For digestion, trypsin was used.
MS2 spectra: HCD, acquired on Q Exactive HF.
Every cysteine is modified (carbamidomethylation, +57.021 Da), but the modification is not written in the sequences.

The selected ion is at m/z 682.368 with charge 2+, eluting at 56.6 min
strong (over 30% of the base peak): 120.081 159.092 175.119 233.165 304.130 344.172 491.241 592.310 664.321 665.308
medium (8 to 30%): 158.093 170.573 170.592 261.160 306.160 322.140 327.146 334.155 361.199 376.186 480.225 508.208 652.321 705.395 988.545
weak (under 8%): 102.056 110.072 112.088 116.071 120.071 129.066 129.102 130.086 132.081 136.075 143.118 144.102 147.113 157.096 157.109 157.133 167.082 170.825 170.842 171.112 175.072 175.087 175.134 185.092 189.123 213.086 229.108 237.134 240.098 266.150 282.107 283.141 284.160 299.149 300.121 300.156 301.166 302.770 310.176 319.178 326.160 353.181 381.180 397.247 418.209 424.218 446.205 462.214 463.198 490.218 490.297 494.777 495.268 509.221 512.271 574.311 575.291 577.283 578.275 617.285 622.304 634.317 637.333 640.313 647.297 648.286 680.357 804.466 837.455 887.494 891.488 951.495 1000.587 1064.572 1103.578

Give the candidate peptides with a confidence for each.
FLDPSVLPANYK (99%)

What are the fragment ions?
| m/z | ion |
|---|---|
| 120.081 | immonium F |
| 129.102 | y1-18 |
| 130.086 | y1-17 |
| 136.075 | immonium Y |
| 147.113 | y1 |
| 233.165 | a2 |
| 261.160 | b2 |
| 266.150 | PSV-18 internal |
| 282.107 | DPS-18 internal |
| 283.141 | PAN internal |
| 284.160 | PSV internal |
| 300.121 | DPS internal |
| 310.176 | y2 |
| 376.186 | b3 |
| 397.247 | PSVL internal |
| 424.218 | y3 |
| 446.205 | PANY internal |
| 494.777 | y9^2 |
| 592.310 | y5 |
| 705.395 | y6 |
| 804.466 | y7 |
| 891.488 | y8 |
| 988.545 | y9 |
| 1103.578 | y10 |

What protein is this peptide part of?
RE26342p (CG5958, Q8SYZ8), residues 248 to 259 (other genes whose proteins hold it: 1).

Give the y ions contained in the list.
y1, y2, y3, y5, y6, y7, y8, y9 and y10.

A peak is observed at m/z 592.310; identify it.
m/z 592.310 corresponds to y5, i.e. the last 5 residues (PANYK), charge 1+.

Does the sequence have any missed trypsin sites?
There are none.